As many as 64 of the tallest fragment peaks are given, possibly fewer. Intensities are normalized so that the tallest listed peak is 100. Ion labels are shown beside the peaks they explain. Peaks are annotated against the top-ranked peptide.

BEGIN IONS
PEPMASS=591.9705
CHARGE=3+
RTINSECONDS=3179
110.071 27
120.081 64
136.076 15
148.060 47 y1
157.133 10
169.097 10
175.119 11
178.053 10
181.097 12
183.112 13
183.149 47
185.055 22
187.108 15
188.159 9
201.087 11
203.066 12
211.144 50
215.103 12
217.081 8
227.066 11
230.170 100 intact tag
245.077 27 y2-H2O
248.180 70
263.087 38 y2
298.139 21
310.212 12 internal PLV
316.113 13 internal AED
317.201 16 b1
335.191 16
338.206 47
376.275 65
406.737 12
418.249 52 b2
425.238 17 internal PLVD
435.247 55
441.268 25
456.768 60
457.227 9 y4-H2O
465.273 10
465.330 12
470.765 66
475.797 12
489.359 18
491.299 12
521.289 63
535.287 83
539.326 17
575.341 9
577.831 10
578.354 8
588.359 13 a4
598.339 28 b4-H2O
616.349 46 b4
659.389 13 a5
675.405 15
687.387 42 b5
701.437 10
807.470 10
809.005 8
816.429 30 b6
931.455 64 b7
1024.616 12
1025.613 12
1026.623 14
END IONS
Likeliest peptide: [TMT6plex]-STPTAEDVTAPLVDE (prob. 0.99)
PTMs: a TMT 6/10/11-plex tag on the N-terminus
Formula: C73[13C]4H125N16[15N]O30
Monoisotopic mass: 1772.8883 Da
Bond coverage: 8 of 14
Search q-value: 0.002
From protein: Microtubule-associated protein tau (MAPT, P10636)
Protein's organism: Homo sapiens
Precursor neutral mass: 1772.890 Da
Cleavage: one end was not made by the enzyme
Order not fixed by the main ion series: P3-T4, V8-V13

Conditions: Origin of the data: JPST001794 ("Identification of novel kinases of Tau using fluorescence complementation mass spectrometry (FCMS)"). Material from Homo sapiens was analysed. Recorded for this sample: treatment: in vitro phosphorylation by ZAP70. Protein cleavage by trypsin.